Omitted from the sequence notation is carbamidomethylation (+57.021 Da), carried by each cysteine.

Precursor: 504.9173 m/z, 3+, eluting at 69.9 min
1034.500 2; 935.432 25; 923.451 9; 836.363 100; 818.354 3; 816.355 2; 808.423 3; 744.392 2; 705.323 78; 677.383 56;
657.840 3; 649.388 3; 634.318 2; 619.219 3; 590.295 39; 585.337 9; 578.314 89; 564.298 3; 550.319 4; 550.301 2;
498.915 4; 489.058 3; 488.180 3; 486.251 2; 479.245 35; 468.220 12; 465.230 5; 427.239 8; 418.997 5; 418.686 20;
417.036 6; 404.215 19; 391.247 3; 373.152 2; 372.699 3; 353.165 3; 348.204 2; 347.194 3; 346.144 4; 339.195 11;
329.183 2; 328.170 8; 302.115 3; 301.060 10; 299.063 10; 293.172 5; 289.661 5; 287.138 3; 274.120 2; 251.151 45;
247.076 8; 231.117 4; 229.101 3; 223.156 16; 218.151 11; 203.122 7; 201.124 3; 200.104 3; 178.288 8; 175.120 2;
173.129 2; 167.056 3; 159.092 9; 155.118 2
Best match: HIPMVVMDWGEAK (99%)
PTMs: none
Formula: C68H105N17O18S2
Monoisotopic mass: 1511.7265 Da
Precursor error: +2.4 ppm
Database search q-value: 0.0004
Protein match: HTH-type transcriptional repressor PurR (purR, P0ACP8)
Protein's organism: Escherichia coli
Order taken from the database: H1-I2, A12-K13
Fragment assignments: 159.092 imm. W | 201.124 y2-NH3 | 203.122 internal MV-CO | 218.151 y2 | 223.156 a2 | 229.101 internal PM | 231.117 internal MV | 247.076 internal MD | 251.151 b2 | 274.120 internal DW-CO | 287.138 y5-NH3++ | 289.661 b5++ | 302.115 internal DW | 328.170 internal PMV | 329.183 y3-H2O | 339.195 b6++ | 346.144 internal VMD | 347.194 y3 | 348.204 b3 | 353.165 y6++ | 373.152 internal WGE | 404.215 y4 | 418.686 y7++ | 427.239 internal PMVV | 468.220 y8++ | 479.245 b4 | 488.180 internal DWGE | 498.915 precursor-H2O+++ | 550.319 a5 | 578.314 b5 | 590.295 y5 | 649.388 a6 | 677.383 b6 | 705.323 y6 | 808.423 b7 | 818.354 y7-H2O | 836.363 y7 | 923.451 b8 | 935.432 y8 | 1034.500 y9

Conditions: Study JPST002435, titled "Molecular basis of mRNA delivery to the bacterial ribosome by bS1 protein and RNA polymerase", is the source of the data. Organism(s): Escherichia coli. Sample details: fraction: peptide SEC fraction 11. Peptides were produced with trypsin as the protease. These are HCD spectra acquired on Orbitrap Fusion Lumos.